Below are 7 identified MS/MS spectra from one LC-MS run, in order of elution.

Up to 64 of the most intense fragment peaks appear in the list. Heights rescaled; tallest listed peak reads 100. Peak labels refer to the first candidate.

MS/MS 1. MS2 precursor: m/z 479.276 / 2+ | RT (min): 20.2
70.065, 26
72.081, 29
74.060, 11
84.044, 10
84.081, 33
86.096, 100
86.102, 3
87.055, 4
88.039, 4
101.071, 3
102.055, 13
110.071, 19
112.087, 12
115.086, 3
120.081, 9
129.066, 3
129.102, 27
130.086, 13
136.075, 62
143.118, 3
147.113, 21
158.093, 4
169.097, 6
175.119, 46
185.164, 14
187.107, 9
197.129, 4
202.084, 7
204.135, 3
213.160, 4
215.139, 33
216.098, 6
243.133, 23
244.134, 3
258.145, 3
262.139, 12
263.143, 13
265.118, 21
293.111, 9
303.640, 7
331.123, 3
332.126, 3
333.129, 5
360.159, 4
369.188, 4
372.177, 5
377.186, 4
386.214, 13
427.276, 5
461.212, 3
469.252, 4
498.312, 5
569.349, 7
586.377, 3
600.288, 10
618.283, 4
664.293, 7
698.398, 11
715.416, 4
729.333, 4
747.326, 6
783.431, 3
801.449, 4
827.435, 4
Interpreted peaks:
175.12 → y1 +R
586.38 → y5
715.42 → y6 +E
243.13 → b2 +LE
372.18 → b3 +E
783.43 → b7
158.09 → y1-17
427.28 → y3-17
498.31 → y4-17
569.35 → y5-17
698.40 → y6-17
827.44 → y7-17
215.14 → a2
84.04 → imm(E-18)
86.10 → imm(L/I)
102.06 → imm(E)
112.09 → imm(R-17)
Top hit: LEEAALRR
Conf.: 85%
Could also be: something unlisted, probability 15%
Chemical formula: C40H72N14O13 | Cleavages seen: 3 of 7 | Protein match: PAT complex subunit CCDC47 (CCDC47, Q96A33) | Location: 456-463

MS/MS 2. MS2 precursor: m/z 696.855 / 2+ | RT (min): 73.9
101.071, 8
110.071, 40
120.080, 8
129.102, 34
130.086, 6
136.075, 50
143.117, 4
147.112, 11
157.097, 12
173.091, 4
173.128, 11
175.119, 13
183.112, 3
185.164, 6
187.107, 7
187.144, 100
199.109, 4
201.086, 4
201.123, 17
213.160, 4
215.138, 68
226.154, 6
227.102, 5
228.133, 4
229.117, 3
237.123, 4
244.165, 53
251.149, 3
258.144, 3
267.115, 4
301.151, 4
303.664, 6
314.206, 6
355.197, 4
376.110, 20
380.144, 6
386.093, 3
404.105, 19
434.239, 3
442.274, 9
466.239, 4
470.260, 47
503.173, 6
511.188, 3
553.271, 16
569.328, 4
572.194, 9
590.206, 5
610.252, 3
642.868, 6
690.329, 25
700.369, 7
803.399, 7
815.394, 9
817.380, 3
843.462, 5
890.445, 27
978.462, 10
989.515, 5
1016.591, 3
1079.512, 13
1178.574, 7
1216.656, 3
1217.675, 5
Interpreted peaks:
175.12 → y1 +R
1079.51 → y8
201.12 → b2 +TV
314.21 → b3 +L
442.27 → b4 +Q
817.38 → b7 +MDE
183.11 → b2-18
173.13 → a2
101.07 → imm(Q)
Top hit: TVLQMDELKC(+57.02)R
Conf.: 85%
Could also be: something unlisted, probability 15%
Chemical formula: C57H101N17O19S2 | Cleavages seen: 5 of 10 | Protein match: Exosome RNA helicase MTR4 (MTREX, P42285) | Location: 844-854

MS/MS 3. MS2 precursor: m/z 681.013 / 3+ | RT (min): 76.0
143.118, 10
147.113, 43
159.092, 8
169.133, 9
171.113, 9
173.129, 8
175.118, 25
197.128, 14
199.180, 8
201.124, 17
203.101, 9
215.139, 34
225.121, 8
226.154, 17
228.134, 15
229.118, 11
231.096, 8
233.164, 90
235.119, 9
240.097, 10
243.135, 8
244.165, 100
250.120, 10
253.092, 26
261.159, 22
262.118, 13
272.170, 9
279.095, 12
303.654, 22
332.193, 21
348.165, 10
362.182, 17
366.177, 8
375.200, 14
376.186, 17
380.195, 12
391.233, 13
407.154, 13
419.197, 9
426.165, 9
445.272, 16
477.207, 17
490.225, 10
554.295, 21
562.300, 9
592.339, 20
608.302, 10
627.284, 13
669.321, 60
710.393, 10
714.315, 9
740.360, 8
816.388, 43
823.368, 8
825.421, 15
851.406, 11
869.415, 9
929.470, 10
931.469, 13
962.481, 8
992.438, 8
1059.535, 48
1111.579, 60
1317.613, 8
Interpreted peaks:
147.11 → y1 +K
554.30 → y4 +PYF
710.39 → y5 +R
825.42 → y6 +D
962.48 → y7 +H
1059.54 → y8 +P
243.14 → b2 +EL
380.20 → b3 +H
608.30 → b5 +DL
869.42 → b7 +FN
225.12 → b2-18
362.18 → b3-18
477.21 → b4-18
851.41 → b7-18
215.14 → a2
366.18 → internal LHD
375.20 → internal LFN
376.19 → internal DLF
490.23 → internal DLFN
Top hit: ELHDLFNLPHDRPYFK
Conf.: 99%
Chemical formula: C96H137N25O25 | Cleavages seen: 10 of 15 | Protein match: Ufm1-specific protease 2 (UFSP2, Q9NUQ7) | Location: 229-244

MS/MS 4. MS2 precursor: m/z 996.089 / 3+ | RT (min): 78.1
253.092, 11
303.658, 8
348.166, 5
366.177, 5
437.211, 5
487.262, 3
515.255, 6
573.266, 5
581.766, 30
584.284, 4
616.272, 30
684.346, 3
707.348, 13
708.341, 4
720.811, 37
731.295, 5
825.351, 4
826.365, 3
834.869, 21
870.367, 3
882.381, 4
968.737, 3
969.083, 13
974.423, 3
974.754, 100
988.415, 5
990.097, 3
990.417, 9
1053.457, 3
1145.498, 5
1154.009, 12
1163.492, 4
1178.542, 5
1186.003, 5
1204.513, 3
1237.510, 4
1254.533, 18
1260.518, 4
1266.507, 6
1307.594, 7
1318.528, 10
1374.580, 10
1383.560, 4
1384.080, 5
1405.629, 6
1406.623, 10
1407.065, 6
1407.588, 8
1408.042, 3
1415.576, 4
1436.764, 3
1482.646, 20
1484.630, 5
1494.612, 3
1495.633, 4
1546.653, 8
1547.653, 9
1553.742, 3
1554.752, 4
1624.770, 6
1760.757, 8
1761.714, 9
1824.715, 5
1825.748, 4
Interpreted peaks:
616.27 → y4
731.30 → y5 +D
581.77 → y8^2 +FQR
720.81 → y10^2 +YD
834.87 → y12^2 +LD
1415.58 → y23^2
515.26 → b5
825.35 → b7 +M(+15.99)Y
882.38 → b8 +G
1318.53 → b12
1546.65 → b14 +LD
1824.72 → b16 +YD
1186.00 → b20^2
870.37 → y6-17
1145.50 → y8-17
1260.52 → y9-17
826.37 → y12-17^2
1407.07 → y23-17^2
1254.53 → b12-64
1482.65 → b14-64
487.26 → a5
974.75 → precursor-64^3
990.10 → precursor-18^3
990.42 → precursor-17^3
1547.65 → b14 isotope
Top hit: RSAAEM(+15.99)YGSSFDLDYDFQRDYYDR
Conf.: 90%
Chemical formula: C130H180N34O46S | Cleavages seen: 9 of 23 | Protein match: Isoform C1 of Heterogeneous nuclear ribonucleoproteins C1/C2 (HNRNPC, P07910-2) | Location: 99-122

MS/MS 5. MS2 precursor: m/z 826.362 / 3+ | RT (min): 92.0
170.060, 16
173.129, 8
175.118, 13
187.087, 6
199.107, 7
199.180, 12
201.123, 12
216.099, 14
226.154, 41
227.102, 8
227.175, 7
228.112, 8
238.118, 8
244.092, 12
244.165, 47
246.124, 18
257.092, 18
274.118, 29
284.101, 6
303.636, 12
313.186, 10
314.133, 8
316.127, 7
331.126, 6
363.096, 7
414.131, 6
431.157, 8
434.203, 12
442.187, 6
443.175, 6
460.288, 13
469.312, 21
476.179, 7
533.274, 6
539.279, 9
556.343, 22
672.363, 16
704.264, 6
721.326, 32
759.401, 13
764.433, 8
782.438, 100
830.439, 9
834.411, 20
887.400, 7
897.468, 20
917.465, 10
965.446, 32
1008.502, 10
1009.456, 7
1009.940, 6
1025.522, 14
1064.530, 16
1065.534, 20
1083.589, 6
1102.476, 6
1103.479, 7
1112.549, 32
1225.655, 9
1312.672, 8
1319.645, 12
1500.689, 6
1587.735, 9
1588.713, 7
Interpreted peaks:
244.17 → y2 +PK
469.31 → y4 +PK
556.34 → y5 +S
782.44 → y7 +PE
897.47 → y8 +D
1025.52 → y9 +Q
1112.55 → y10 +S
1225.66 → y11 +L
1500.69 → y13 +DC(+57.02)
1587.74 → y14 +S
887.40 → y15^2 +W
1009.46 → y17^2 +ED
1102.48 → y18^2 +W
274.12 → b2 +WS
704.26 → b5 +WED
226.15 → y2-18
764.43 → y7-18
1008.50 → y9-17
442.19 → b3-18
246.12 → a2
199.11 → internal PE-28
216.10 → internal SQ
227.10 → internal PE
244.09 → internal QD
313.19 → internal SPK
314.13 → internal PES
316.13 → internal WE
331.13 → internal SQD
363.10 → internal SDC(+57.02)
431.16 → internal WED
476.18 → internal SDC(+57.02)L
539.28 → internal PESPK
Top hit: WSWEDWSDC(+57.02)LSQDPESPKPK
Conf.: 99%
Chemical formula: C110H153N27O37S | Cleavages seen: 13 of 19 | Protein match: Nuclear cap-binding protein subunit 1 (NCBP1, Q09161) | Location: 428-447
Probable second peptide in the scan: VTSVVFHPSQDLVFSASPDATIR/3 at m/z 825.09, with y1 175.12, b2 201.12, y4 460.29, y6 672.36, y7 759.40, y8 830.44, y9 917.47, y10 1064.53

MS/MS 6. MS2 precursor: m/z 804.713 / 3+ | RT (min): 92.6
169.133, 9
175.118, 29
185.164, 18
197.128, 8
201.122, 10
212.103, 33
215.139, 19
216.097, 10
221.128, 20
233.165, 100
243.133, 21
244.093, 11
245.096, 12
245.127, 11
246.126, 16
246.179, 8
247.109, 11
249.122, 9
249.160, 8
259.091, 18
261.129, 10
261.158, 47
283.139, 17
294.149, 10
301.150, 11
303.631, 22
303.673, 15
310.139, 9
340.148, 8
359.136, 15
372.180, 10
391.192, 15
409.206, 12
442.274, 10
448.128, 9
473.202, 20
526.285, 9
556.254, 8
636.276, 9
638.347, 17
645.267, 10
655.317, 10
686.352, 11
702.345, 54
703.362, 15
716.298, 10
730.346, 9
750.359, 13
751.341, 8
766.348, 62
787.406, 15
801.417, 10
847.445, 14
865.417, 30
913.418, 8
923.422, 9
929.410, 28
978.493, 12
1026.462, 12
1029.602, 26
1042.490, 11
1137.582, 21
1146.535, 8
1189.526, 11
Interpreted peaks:
294.15 → y2 +M(+15.99)K
766.35 → y6
929.41 → y7 +Y
1042.49 → y8 +I
261.16 → b2 +FI
751.34 → b8
923.42 → b10 +AT
702.35 → y6-64
978.49 → y8-64
233.17 → a2
283.14 → internal TAQ-18
301.15 → internal TAQ
473.20 → internal PM(+15.99)EV
Top hit: FISGSMAGATAQTFIYPM(+15.99)EVM(+15.99)K
Conf.: 90%
Chemical formula: C107H166N24O33S3 | Cleavages seen: 7 of 21 | Protein match: Mitochondrial adenyl nucleotide antiporter SLC25A24 (SLC25A24, Q6NUK1) | Location: 292-313

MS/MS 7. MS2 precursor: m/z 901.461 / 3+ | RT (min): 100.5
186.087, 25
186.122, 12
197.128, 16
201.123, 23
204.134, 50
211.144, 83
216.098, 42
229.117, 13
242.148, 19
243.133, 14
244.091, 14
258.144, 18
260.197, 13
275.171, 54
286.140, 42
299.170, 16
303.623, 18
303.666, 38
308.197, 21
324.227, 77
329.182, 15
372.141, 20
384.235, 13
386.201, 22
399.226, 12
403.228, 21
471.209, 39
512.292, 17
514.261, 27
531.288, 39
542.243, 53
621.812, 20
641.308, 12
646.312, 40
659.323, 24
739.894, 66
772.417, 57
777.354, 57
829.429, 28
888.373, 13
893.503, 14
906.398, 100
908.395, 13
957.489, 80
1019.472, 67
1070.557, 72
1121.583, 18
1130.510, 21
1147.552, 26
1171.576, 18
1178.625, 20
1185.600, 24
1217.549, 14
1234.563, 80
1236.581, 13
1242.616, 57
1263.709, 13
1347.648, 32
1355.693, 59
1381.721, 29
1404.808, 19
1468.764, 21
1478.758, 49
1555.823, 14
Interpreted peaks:
204.13 → y2 +GK
275.17 → y3 +A
403.23 → y4 +Q
531.29 → y5 +Q
646.31 → y6 +D
777.35 → y7 +M
906.40 → y8 +E
1019.47 → y9 +L
1147.55 → y10 +Q
1234.56 → y11 +S
1347.65 → y12 +I
384.24 → b3 +RVQ
512.29 → b4 +Q
659.32 → b5 +M(+15.99)
772.42 → b6 +I
829.43 → b7 +G
957.49 → b8 +Q
1070.56 → b9 +I
1185.60 → b10 +D
1242.62 → b11 +G
621.81 → b11^2
1355.69 → b12 +L
1555.82 → b14 +IS
186.12 → y2-18
258.14 → y3-17
386.20 → y4-17
514.26 → y5-17
888.37 → y8-18
1130.51 → y10-17
1217.55 → y11-17
641.31 → b5-18
1178.63 → b11-64
186.09 → internal GQ
201.12 → internal IS
216.10 → internal SQ
229.12 → internal ID
242.15 → internal QI
243.13 → internal LE
244.09 → internal DQ
286.14 → internal IDG
299.17 → internal IGQ
329.18 → internal ISQ
399.23 → internal IDGL
Top hit: RVQQM(+15.99)IGQIDGLISQLEMDQQAGK
Conf.: 90%
Chemical formula: C112H192N34O39S2 | Cleavages seen: 20 of 23 | Protein match: Mitochondrial proton/calcium exchanger protein (LETM1, O95202) | Location: 611-634

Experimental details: The study's record names Caenorhabditis elegans and Homo sapiens. Proteins were cut into peptides with trypsin. The peptide ions were fragmented by HCD; the mass spectrometer was Q Exactive HF.